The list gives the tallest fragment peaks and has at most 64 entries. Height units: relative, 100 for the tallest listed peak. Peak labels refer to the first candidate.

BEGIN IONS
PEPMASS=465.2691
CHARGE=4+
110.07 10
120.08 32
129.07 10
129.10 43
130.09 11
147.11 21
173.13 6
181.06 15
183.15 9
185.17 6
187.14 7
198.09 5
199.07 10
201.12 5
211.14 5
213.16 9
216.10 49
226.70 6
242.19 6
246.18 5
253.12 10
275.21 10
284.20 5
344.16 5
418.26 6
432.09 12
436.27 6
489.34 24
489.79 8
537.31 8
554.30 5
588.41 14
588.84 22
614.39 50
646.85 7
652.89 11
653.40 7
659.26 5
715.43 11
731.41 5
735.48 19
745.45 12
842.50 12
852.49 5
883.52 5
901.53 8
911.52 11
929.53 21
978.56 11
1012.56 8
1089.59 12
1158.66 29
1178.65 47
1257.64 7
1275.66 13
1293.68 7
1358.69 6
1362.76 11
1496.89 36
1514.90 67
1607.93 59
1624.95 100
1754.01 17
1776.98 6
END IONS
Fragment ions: 1624.95 = y15-H2O, 1514.90 = y14, 614.39 = y6, 216.10 = b2, 129.10 = y1-H2O, 1496.89 = y14-H2O, 1158.66 = y11-H2O, 588.84 = y11++, 147.11 = y1, 929.53 = p++, 1754.01 = y16-NH3, 715.43 = y7, 652.89 = y12++, 130.09 = y1-NH3, 199.07 = b2-NH3, 110.07 = imm. H, 183.15 = internal-PL-CO, 242.19 = internal-LK, 418.26 = y4, 852.49 = y8, 198.09 = b2-H2O, 344.16 = b3, 246.18 = y2, 201.12 = y4-NH3++, 211.14 = internal-PL
Sequences that fit: {"SQQPLKPQVHTPVATVK": 0.99}
Elemental formula: C83H140N24O24
Theoretical neutral mass: 1857.0472 Da
Mass error: +0.0 ppm
Share of listed intensity explained: 54%
Bond coverage: 10 of 16
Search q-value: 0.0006
Order not shown by the fragments: S1-Q2, P4-L5, P7-V9, P12-V13, A14-T15

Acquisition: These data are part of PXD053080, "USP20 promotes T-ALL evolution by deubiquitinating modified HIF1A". The biological source of the sample is Homo sapiens. Protease for the digest: trypsin. Instrument used: Orbitrap Exploris 480. These are deconvoluted peaks, so an ion of higher charge, the precursor included, can appear at its 1+ m/z.